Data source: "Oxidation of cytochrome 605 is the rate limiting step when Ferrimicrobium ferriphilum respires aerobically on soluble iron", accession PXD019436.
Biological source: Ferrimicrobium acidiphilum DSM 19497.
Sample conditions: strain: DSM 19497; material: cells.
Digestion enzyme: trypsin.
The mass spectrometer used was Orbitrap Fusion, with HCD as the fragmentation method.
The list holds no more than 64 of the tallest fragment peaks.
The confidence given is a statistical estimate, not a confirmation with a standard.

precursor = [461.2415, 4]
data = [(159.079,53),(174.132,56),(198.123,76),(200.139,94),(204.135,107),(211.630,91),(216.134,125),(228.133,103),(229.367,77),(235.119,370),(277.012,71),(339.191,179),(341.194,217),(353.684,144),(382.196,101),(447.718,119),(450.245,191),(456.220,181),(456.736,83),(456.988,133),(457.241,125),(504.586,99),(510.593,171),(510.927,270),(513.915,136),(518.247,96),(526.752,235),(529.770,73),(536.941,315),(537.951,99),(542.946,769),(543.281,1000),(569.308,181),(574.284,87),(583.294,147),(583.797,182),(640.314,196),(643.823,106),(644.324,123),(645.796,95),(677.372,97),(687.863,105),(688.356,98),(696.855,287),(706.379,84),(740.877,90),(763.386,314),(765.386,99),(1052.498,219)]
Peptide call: SKPHLNIGTMGHIDHGK (confidence 99%)
Molecular formula: C79H128N26O23S
Precursor error: +0.1 ppm
Share of listed intensity explained: 80%
Cleavages seen: 13 of 16
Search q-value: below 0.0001
Protein match: Elongation factor Tu (tuf, A0A0D8FWX0)
Residues: 9-25
Protein's organism: Ferrimicrobium acidiphilum
Precursor neutral mass: 1840.937 Da
Order taken from the database: S1-K2, G8-T9, G16-K17
Peak annotations: 204.135 y2, 341.194 y3, 456.220 y4, 569.308 y5, 353.684 y6++, 763.386 y7, 382.196 y7++, 447.718 y8++, 1052.498 y10, 526.752 y10++, 583.294 y11++, 640.314 y12++, 696.855 y13++, 765.386 y14++, 510.593 y14+++, 542.946 y15+++, 216.134 b2, 450.245 b4, 677.372 b6, 339.191 b6++, 688.356 y6-H2O, 574.284 y11-H2O++, 198.123 b2-H2O, 456.736 parent-H2O++++, 456.988 parent-NH3++++, 159.079 int GT, 200.139 int LN-CO, 228.133 int LN, 235.119 int PH, 457.241 parent-NH3++++ isotope, 510.927 y14+++ isotope, 543.281 y15+++ isotope, 583.797 y11++ isotope